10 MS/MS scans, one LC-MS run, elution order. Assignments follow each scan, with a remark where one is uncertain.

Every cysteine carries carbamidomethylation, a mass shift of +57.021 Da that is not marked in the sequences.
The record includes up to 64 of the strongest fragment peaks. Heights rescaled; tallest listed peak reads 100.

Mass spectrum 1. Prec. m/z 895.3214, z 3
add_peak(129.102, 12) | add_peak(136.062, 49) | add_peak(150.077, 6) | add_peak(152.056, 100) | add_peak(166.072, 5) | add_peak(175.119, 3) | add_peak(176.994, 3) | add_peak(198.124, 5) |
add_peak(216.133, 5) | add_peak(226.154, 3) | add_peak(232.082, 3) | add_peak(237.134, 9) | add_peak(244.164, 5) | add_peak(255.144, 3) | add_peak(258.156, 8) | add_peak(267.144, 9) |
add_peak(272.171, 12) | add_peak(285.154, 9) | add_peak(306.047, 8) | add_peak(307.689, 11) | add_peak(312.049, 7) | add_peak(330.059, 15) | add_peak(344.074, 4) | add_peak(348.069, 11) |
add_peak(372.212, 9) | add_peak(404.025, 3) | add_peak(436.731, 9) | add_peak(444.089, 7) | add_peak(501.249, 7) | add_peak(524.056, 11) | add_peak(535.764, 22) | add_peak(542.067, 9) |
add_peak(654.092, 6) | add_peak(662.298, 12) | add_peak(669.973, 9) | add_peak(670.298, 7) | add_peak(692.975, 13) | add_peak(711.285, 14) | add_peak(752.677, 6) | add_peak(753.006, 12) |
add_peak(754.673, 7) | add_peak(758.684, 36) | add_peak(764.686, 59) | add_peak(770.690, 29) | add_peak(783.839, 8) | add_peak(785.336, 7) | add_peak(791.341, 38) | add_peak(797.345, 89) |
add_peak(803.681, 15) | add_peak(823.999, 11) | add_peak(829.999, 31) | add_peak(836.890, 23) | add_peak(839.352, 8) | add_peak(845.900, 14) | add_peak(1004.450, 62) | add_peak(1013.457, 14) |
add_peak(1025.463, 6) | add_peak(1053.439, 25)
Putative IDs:
#1 KSS[+79.9663]PS[+79.9663]KENES[+79.9663]SDS[+79.9663]EEEVSRPR	25%
#2 KSS[+79.9663]PS[+79.9663]KENESS[+79.9663]DS[+79.9663]EEEVSRPR	25%
#3 KSS[+79.9663]PSKENES[+79.9663]S[+79.9663]DS[+79.9663]EEEVSRPR	20%
#4 none of these	30%
Same sequence; the site is what is uncertain.
Peak assignments for the leading candidate: y_9-H3PO4 2+ = 535.76 | y_2 = 272.17 | y_5 2+ = 307.69 | y_7 2+ = 436.73 | b_3-H3PO4 = 285.15 | y_6 2+ = 372.21 | y_4 2+ = 258.16 | y_8 2+ = 501.25 | b_2-H2O = 198.12 | b_2 = 216.13 | y_2-NH3 = 255.14 | b_4-NH3 2+ = 232.08 | y_1 = 175.12

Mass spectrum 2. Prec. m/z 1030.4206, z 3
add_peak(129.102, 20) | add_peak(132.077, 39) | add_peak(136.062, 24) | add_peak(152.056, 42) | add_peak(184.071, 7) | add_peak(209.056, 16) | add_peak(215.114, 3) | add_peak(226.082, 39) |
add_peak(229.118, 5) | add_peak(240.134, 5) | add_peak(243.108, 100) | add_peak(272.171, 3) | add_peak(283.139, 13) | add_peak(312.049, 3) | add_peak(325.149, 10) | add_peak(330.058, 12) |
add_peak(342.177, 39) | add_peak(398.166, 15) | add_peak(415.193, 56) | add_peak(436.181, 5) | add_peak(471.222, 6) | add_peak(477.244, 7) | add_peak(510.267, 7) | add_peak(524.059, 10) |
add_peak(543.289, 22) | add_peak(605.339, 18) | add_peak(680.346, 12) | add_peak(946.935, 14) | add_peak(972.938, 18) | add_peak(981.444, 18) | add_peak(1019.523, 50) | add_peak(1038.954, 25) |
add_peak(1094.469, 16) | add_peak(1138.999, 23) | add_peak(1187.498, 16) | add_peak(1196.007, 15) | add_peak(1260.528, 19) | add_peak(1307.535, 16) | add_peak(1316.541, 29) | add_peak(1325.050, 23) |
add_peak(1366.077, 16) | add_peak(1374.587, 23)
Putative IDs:
#1 NQVEEDAEDS[+79.9663]GEADDEEKPEIHKPGQN	90%
Matched intensity: 58%
From protein: WD repeat and HMG-box DNA-binding protein 1 (WDHD1, O75717)
Cleavage: one end was not made by the enzyme
Peak assignments: b_2 = 243.11 | y_4 = 415.19 | y_9 = 1019.52 | b_2-NH3 = 226.08 | b_3 = 342.18 | y_19-H3PO4 2+ = 1038.95 | y_21-H3PO4 2+ = 1139.00 | y_5 = 543.29 | internal PEIHK = 605.34 | y_18-H3PO4 2+ = 981.44 | b_25-H3PO4 2+ = 1366.08 | y_4-NH3 = 398.17 | y_17 2+ = 946.94 | internal PGQ = 283.14 | y_6 = 680.35 | b_3-NH3 = 325.15 | y_9 2+ = 510.27 | internal PEIH = 477.24 | b_4 = 471.22 | internal VE = 229.12 | a_2 = 215.11

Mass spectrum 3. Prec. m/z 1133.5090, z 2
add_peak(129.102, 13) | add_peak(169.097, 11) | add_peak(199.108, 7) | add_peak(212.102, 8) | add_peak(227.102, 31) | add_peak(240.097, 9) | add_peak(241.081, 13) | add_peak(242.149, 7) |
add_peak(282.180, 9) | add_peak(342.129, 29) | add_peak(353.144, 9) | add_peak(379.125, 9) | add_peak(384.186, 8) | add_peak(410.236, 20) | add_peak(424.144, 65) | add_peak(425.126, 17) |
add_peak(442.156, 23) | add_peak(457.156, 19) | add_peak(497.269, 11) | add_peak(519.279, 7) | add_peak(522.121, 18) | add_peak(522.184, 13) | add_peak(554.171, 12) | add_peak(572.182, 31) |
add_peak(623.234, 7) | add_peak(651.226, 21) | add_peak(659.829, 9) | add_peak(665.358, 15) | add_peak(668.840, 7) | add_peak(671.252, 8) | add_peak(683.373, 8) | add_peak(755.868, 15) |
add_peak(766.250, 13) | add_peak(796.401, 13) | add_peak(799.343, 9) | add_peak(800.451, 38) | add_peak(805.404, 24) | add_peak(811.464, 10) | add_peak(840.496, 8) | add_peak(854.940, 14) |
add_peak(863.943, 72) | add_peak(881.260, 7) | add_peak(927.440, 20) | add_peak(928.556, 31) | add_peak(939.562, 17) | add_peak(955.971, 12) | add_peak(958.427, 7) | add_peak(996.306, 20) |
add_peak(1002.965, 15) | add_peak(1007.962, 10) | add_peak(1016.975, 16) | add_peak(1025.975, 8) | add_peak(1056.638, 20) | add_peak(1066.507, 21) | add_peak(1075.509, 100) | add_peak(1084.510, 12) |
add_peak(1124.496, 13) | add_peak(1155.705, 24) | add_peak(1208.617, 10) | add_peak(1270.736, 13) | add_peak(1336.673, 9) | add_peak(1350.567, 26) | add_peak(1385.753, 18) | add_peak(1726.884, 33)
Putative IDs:
#1 QES[+79.9663]DPEDDDVKKPALQSSVV	99%
Matched intensity: 43%
From protein: Pinin (PNN, Q9H307)
Cleavage: one end was not made by the enzyme
Peak assignments: y_16 2+ = 863.94 | y_8 = 800.45 | y_16 = 1726.88 | internal PEDDD = 572.18 | y_9 = 928.56 | internal DPE = 342.13 | y_11 = 1155.71 | b_4-H3PO4 = 442.16 | y_10 = 1056.64 | internal DPED = 457.16 | b_4-H2O = 522.12 | y_13 = 1385.75 | y_16-H2O 2+ = 854.94 | parent-H2O 2+ = 1124.50 | b_2-NH3 = 241.08 | y_12 = 1270.74 | y_18-H3PO4 2+ = 955.97 | parent-H3PO4 2+ = 1084.51 | internal PALQS = 497.27 | b_2-H2O = 240.10 | internal PAL = 282.18 | internal PEDDDV = 671.25 | b_19-H3PO4 2+ = 1025.98 | b_7 = 881.26 | y_5 = 519.28

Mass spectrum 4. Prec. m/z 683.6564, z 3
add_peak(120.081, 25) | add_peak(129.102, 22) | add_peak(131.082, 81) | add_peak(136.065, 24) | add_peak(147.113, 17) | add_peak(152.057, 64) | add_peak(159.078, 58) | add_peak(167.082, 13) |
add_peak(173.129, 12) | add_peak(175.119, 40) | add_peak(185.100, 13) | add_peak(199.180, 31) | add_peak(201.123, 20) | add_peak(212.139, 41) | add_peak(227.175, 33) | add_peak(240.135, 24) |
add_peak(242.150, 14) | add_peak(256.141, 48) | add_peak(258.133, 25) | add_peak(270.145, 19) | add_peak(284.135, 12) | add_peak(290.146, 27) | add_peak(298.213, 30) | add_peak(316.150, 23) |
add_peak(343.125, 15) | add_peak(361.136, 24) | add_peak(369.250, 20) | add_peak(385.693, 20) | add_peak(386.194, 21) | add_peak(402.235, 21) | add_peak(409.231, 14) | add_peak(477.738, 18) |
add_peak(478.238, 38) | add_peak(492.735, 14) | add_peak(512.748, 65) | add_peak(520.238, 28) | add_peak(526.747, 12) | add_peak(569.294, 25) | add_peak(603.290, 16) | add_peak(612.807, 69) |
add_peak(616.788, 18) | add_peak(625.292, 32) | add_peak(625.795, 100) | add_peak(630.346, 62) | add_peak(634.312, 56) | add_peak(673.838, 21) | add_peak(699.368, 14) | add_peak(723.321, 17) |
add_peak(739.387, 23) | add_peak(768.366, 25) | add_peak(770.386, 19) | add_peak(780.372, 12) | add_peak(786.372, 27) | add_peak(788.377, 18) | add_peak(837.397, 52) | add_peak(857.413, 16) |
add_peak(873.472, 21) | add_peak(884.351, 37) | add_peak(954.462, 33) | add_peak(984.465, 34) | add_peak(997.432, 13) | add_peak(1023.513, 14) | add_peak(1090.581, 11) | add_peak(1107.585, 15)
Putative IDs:
#1 SASDILQESAIHS[+79.9663]PGTVEK	90%
Matched intensity: 25%
From protein: Protein CUSTOS (CUSTOS, Q96C57)
Cleavage: one end was not made by the enzyme
Peak assignments: a_2 = 131.08 | y_6 = 630.35 | b_2 = 159.08 | b_10-H2O = 984.47 | b_6-H2O = 569.29 | b_4 = 361.14 | internal SDI = 316.15 | y_14-H3PO4 2+ = 739.39 | y_1-H2O = 129.10 | y_14 2+ = 788.38 | y_13-NH3 2+ = 723.32 | y_1 = 147.11 | y_11 2+ = 603.29 | b_4-H2O = 343.13 | y_11-H3PO4 = 1107.59 | y_7-H3PO4 = 699.37

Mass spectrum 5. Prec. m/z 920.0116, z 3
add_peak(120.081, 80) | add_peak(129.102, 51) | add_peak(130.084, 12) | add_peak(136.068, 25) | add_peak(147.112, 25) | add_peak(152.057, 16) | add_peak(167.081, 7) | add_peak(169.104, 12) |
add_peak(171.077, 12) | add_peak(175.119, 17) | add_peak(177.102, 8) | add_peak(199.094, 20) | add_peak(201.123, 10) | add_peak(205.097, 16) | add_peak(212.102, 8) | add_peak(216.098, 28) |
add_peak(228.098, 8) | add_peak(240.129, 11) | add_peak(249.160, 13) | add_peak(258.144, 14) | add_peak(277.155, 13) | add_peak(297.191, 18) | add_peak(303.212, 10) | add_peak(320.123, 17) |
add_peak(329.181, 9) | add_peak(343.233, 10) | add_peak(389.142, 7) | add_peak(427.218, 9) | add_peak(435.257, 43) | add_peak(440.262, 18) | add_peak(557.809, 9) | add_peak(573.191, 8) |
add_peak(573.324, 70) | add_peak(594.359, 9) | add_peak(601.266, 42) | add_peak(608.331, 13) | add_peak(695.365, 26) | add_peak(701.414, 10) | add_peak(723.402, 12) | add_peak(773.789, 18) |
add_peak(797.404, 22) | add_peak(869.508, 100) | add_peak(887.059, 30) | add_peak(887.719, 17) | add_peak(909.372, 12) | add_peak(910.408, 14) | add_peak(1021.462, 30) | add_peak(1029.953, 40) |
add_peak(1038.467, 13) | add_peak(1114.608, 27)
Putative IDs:
#1 FGDS[+79.9663]S[+79.9663]DS[+79.9663]DNGFSSTGSTPAKPTVEK	60%
#2 none of these	40%
Peak assignments: y_8 = 869.51 | immonium F = 120.08 | y_5 = 573.32 | y_1-H2O = 129.10 | y_8 2+ = 435.26 | y_11 = 1114.61 | y_14 2+ = 695.37 | y_1 = 147.11 | y_16 2+ = 797.40 | internal PAK = 297.19 | b_3 = 320.12 | b_2 = 205.10 | y_2-H2O = 258.14 | y_12 2+ = 608.33 | y_1-NH3 = 130.08 | y_6 = 701.41 | internal TV = 201.12 | internal PTVE = 427.22 | y_11 2+ = 557.81 | internal PAKPTV = 594.36 | a_2 = 177.10 | b_4-H3PO4 = 389.14

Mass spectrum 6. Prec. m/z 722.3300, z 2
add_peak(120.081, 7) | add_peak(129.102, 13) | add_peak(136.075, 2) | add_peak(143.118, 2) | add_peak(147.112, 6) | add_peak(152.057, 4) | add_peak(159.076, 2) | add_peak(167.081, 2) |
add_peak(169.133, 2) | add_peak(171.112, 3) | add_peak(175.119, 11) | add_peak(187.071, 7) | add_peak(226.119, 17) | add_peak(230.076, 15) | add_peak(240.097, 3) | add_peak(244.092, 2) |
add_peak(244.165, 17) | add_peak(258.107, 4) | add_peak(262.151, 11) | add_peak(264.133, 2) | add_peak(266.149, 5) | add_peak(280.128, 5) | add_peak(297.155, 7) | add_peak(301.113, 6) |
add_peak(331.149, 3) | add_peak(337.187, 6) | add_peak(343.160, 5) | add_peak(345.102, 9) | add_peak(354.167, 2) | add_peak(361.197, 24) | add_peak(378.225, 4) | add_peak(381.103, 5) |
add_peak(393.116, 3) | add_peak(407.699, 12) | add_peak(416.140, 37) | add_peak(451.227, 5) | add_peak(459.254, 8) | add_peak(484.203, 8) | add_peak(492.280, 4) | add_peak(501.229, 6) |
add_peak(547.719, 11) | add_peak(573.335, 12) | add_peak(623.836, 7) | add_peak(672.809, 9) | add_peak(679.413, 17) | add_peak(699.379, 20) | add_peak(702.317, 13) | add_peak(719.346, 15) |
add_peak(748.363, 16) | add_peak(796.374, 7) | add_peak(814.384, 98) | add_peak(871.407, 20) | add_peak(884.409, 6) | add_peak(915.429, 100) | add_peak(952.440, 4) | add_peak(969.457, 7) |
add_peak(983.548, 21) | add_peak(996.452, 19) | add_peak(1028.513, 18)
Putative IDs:
#1 ADNDITPY[+79.9663]LVSR	99%
Matched intensity: 48%
From protein: Serine/threonine-protein kinase PRP4 homolog (PRP4K, Q13523)
Cleavage: one end was not made by the enzyme
Peak assignments: y_7 = 915.43 | y_6 = 814.38 | b_4 = 416.14 | y_8 = 1028.51 | internal DN = 230.08 | y_6 2+ = 407.70 | y_2 = 262.15 | y_1 = 175.12 | internal DND = 345.10 | b_2 = 187.07 | y_6-H2O = 796.37 | b_3 = 301.11 | internal NDI = 343.16 | a_2 = 159.08 | immonium Y = 136.08

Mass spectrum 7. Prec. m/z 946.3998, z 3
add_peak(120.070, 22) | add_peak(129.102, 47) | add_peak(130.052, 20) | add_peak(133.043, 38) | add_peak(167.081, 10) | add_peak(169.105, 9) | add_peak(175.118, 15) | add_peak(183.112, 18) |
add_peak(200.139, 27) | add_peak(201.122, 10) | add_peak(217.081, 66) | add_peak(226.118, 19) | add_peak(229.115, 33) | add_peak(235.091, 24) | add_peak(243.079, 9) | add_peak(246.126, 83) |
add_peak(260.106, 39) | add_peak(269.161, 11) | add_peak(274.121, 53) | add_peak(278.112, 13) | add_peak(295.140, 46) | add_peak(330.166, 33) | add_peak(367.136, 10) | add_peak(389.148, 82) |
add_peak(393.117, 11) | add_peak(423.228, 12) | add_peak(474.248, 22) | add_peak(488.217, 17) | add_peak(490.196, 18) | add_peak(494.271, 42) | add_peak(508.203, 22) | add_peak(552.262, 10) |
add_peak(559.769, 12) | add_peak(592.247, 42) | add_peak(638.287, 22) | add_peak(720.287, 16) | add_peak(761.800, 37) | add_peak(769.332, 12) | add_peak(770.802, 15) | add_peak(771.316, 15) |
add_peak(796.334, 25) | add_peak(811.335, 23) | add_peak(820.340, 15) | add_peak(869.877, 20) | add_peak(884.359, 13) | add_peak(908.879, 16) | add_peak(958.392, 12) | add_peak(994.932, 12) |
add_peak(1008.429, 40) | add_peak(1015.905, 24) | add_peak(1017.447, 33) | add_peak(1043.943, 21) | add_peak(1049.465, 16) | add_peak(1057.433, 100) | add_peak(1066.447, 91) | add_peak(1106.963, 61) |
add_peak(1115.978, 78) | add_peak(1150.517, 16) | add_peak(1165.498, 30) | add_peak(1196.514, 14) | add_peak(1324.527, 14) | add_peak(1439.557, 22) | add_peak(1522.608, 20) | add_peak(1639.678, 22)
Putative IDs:
#1 AKS[+79.9663]PQPPVEEEDEHFDDTVVCLDT	90%
Matched intensity: 58%
From protein: Heterogeneous nuclear ribonucleoprotein U (HNRNPU, Q00839)
Cleavage: one end was not made by the enzyme
Peak assignments: b_18-H2O 2+ = 1057.43 | internal CL-CO = 246.13 | internal CLD = 389.15 | b_19 2+ = 1115.98 | y_2-H2O = 217.08 | b_19-H2O 2+ = 1106.96 | internal CL = 274.12 | b_5 = 592.25 | b_5-H3PO4 = 494.27 | internal VC = 260.11 | immonium C(cam) = 133.04 | y_3-H2O = 330.17 | b_18-H3PO4 2+ = 1017.45 | b_20 2+ = 1165.50 | b_2 = 200.14 | y_2 = 235.09 | b_17 2+ = 1015.91 | y_4 = 508.20 | internal PQ = 226.12 | y_4-H2O = 490.20 | b_2-NH3 = 183.11 | internal VCLD = 488.22 | b_21-H3PO4 2+ = 1196.51 | b_7-NH3 = 769.33 | b_16 2+ = 958.39 | b_3-H3PO4 = 269.16 | internal S[+79.9663]PQ = 393.12 | b_3 = 367.14 | internal TV = 201.12 | internal PPVEE = 552.26

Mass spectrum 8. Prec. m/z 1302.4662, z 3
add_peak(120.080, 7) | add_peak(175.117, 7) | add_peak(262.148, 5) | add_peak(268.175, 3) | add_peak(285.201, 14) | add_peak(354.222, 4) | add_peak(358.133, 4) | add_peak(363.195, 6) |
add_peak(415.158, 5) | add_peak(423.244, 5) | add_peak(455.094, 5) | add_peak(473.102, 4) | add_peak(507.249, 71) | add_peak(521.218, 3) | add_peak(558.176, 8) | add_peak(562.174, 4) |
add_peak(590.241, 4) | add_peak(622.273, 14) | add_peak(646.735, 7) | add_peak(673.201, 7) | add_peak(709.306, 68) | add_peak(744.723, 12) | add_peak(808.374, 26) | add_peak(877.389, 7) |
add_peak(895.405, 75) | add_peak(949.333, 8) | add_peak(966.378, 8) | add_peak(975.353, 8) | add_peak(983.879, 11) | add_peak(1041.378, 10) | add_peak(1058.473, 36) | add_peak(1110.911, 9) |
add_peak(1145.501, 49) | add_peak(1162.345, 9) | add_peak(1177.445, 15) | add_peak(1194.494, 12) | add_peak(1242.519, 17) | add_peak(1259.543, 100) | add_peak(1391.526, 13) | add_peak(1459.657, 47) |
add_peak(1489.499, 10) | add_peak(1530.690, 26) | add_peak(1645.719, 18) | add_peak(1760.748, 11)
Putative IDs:
#1 KRS[+79.9663]S[+79.9663]S[+79.9663]EDDDLDVES[+79.9663]DFDDASINSYSVSDGSTSR	35%
#2 none of these	65%
Peak assignments: y_12 = 1259.54 | y_9 = 895.41 | y_5 = 507.25 | y_7 = 709.31 | y_11 = 1145.50 | y_14 = 1459.66 | y_10 = 1058.47 | y_8 = 808.37 | y_15 = 1530.69 | y_16 = 1645.72 | y_12-NH3 = 1242.52 | y_6 = 622.27 | b_2 = 285.20 | b_11 2+ = 744.72 | y_17 = 1760.75 | b_12-H3PO4 = 1489.50 | b_9-H3PO4 = 1162.35 | y_9-H2O = 877.39 | y_1 = 175.12 | immonium F = 120.08 | y_3 = 363.20 | y_2 = 262.15 | b_3-H3PO4 = 354.22 | b_4-H3PO4 = 521.22 | b_2-NH3 = 268.18

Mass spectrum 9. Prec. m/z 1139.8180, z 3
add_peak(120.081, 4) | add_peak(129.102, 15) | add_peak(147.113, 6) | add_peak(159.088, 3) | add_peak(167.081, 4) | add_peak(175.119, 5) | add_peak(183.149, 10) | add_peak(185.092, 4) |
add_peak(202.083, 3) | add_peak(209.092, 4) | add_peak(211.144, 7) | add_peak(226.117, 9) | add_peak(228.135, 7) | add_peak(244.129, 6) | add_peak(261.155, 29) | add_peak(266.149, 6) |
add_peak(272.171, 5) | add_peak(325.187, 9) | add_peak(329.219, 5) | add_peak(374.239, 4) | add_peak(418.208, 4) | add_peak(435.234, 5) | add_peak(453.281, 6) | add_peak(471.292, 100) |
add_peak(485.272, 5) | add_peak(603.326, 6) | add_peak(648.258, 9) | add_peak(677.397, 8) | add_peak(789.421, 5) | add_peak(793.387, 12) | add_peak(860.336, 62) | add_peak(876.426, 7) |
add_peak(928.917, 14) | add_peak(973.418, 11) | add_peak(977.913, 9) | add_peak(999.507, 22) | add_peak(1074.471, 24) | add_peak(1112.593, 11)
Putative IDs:
#1 KVTSS[+79.9663]PITSEEES[+79.9663]NLS[+79.9663]NDFIDENGLPINK	15%
#2 KVTSS[+79.9663]PITS[+79.9663]EEESNLS[+79.9663]NDFIDENGLPINK	15%
#3 KVTSS[+79.9663]PIT[+79.9663]SEEESNLS[+79.9663]NDFIDENGLPINK	10%
#4 KVTSS[+79.9663]PITS[+79.9663]EEES[+79.9663]NLSNDFIDENGLPINK	10%
#5 none of these	50%
Same sequence; the site is what is uncertain.
Peak assignments for the leading candidate: y_4 = 471.29 | y_2 = 261.16 | y_9 = 999.51 | y_1-H2O = 129.10 | b_7 = 793.39 | y_10 = 1112.59 | internal PIN = 325.19 | b_8-H2O = 876.43 | b_2-NH3 = 211.14 | internal NL = 228.14 | y_2-NH3 = 244.13 | y_4-H2O = 453.28 | y_1 = 147.11 | b_5-H3PO4 = 485.27 | b_3 = 329.22 | y_3 = 374.24 | immonium F = 120.08

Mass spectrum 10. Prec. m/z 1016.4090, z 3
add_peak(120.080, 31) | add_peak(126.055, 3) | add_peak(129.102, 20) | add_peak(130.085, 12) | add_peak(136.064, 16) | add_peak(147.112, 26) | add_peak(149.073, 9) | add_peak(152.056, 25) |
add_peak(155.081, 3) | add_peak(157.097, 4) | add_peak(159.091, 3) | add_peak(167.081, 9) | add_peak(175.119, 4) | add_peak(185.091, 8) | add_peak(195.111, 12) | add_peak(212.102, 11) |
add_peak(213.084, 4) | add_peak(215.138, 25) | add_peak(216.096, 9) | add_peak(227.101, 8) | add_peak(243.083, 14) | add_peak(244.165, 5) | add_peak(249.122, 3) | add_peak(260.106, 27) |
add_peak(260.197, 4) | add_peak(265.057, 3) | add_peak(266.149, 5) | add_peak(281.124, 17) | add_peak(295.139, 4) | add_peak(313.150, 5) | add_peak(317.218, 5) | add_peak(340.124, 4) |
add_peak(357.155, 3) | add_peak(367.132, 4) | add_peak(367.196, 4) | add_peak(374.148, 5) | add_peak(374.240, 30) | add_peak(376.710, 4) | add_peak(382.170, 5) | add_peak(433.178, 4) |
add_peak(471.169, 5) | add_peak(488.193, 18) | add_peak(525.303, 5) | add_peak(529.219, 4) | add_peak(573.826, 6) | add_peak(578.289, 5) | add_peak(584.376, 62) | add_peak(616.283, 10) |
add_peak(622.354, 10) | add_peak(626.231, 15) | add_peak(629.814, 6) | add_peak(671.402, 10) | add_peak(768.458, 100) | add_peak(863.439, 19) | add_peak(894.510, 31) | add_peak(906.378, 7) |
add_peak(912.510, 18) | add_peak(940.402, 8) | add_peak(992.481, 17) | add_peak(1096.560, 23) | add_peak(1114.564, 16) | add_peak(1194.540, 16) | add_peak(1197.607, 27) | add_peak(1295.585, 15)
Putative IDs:
#1 MQNNSS[+79.9663]PSIS[+79.9663]PNTSFTSDGS[+79.9663]PSPLGGIK	50%
#2 MQNNSS[+79.9663]PS[+79.9663]ISPNTSFTSDGS[+79.9663]PSPLGGIK	10%
#3 MQNNSSPS[+79.9663]IS[+79.9663]PNTSFTSDGS[+79.9663]PSPLGGIK	5%
#4 MQNNS[+79.9663]SPSIS[+79.9663]PNTSFTSDGS[+79.9663]PSPLGGIK	5%
#5 none of these	30%
Same sequence; the site is what is uncertain.
Peak assignments for the leading candidate: y_8 = 768.46 | y_6 = 584.38 | immonium F = 120.08 | y_10-H3PO4 = 894.51 | y_4 = 374.24 | b_2 = 260.11 | y_13-H3PO4 = 1197.61 | y_1 = 147.11 | y_12-H3PO4 = 1096.56 | y_1-H2O = 129.10 | b_4 = 488.19 | y_10 = 992.48 | y_12 = 1194.54 | y_13 = 1295.59 | b_2-NH3 = 243.08 | y_1-NH3 = 130.09 | internal PN = 212.10 | y_7 = 671.40 | internal NT = 216.10 | internal PS-H2O = 167.08 | internal PS = 185.09 | y_5 2+ = 244.17 | b_3 = 374.15 | y_3 = 317.22 | internal PNT = 313.15 | b_4-NH3 = 471.17 | internal PNT-H2O = 295.14 | y_2 = 260.20 | internal PS-CO = 157.10 | internal S[+79.9663]P = 265.06 | internal FT = 249.12

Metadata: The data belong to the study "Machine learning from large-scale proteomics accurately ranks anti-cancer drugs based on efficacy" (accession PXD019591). The analysed material came from Homo sapiens. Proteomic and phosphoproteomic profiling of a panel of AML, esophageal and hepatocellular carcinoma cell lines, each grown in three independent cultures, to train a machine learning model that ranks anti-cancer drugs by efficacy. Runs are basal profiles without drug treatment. Experimental condition: material: cancer cell line. The digesting enzyme was trypsin. Instrument = Q Exactive Plus.